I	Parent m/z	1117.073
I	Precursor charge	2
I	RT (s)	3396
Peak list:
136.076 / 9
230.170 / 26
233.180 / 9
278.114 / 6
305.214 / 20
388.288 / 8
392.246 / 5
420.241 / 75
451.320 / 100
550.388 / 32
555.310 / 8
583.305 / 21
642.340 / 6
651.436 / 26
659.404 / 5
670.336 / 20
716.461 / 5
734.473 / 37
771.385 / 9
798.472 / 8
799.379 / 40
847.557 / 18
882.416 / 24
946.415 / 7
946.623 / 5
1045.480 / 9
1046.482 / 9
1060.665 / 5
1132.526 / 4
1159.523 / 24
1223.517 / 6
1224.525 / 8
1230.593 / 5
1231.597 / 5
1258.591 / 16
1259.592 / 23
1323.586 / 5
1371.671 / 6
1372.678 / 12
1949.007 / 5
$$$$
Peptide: [TMTpro]-DYSEM[Oxidation]YNVIM[Oxidation]TVK[TMTpro]
Confidence: 99%
PTMs: a TMTpro tag on the N-terminus, oxidation on M5, oxidation on M10 and a TMTpro tag on K13
Backbone bonds with an ion: 10 of 12
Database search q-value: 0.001
Organism: Rattus norvegicus
Measured neutral mass: 2232.131 Da
Order not shown by the fragments: Y6-N7, V8-I9
Assigned peaks: 136.076 (Imm-Y), 278.114 (internal YN), 305.214 (intact tag), 392.246 (a(1)), 420.241 (b(1)), 451.320 (y(1)), 550.388 (y(2)), 555.310 (a(2)), 583.305 (b(2)), 642.340 (a(3)), 651.436 (y(3)), 670.336 (b(3)), 734.473 (y(4)-CH4SO), 771.385 (a(4)), 798.472 (y(4)), 799.379 (b(4)), 847.557 (y(5)-CH4SO), 882.416 (b(5)-CH4SO), 946.415 (b(5)), 946.623 (y(6)-CH4SO), 1045.480 (b(6)-CH4SO), 1046.482 (b(6)-CH4SO 13C), 1060.665 (y(7)-CH4SO), 1159.523 (b(7)-CH4SO), 1223.517 (b(7)), 1224.525 (b(7) 13C), 1258.591 (b(8)-CH4SO), 1259.592 (b(8)-CH4SO 13C), 1371.671 (b(9)-CH4SO)

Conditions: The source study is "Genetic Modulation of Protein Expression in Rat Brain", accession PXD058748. Sample from Rattus norvegicus. Sample conditions: material: whole brain. Cleavage enzyme: trypsin. Acquisition details: instrument Orbitrap Fusion, fragmentation HCD.